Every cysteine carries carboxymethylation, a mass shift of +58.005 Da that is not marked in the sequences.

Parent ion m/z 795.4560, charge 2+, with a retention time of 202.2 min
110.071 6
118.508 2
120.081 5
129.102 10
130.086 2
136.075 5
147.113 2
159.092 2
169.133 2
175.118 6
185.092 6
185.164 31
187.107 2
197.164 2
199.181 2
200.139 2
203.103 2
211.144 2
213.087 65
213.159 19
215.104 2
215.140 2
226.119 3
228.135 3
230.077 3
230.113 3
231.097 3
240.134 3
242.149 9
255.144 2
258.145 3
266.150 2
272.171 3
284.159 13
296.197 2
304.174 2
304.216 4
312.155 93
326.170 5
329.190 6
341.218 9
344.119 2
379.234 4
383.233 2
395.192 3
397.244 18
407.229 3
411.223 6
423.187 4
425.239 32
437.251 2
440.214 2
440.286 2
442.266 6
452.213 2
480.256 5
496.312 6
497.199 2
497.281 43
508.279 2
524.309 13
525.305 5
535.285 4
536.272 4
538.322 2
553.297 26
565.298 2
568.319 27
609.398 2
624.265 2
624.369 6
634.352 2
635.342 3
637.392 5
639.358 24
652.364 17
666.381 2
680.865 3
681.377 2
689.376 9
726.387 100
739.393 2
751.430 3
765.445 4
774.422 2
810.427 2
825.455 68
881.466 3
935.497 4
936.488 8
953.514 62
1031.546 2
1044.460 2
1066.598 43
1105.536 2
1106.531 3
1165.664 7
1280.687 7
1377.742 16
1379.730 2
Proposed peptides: {"VLPDVLQVSAAPAGPR": 0.99}
Elemental formula: C71H120N20O21; Theoretical neutral mass: 1588.8937 Da; Share of listed intensity explained: 83%; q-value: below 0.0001
Labelled peaks: y1 175.118; int(PD-28) 185.092; a2 185.164; int(VS) 187.107; int(QV-28) 200.139; int(LP) 211.144; int(PD) 213.087; b2 213.159; int(DV) 215.104; int(PAG) 226.119; int(QV) 228.135; int(SAA) 230.113; int(AAP) 240.134; int(LQ) 242.149; y2-17 255.144; int(VSA) 258.145; y2 272.171; int(PDV) 312.155; int(LPD) 326.170; y3 329.190; int(VLQ) 341.218; a4 397.244; b4-18 407.229; b4 425.239; int(VLQV) 440.286; y5-17 480.256; a5 496.312; y5 497.281; b5 524.309; int(PDVLQ) 553.297; y6 568.319; a6 609.398; b6 637.392; y7 639.358; int(PDVLQV) 652.364; y14-17^2 680.865; y14^2 689.376; y8 726.387; b7 765.445; y9 825.455; y10-18 935.497; y10-17 936.488; y10 953.514; y11 1066.598; y12 1165.664; y13 1280.687; y14 1377.742

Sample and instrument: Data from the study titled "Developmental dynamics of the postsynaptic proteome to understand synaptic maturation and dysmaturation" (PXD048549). Species in the dataset: Callithrix jacchus and Mus musculus. Digestion protease: trypsin. Which instrument and fragmentation? Q Exactive HF-X and HCD.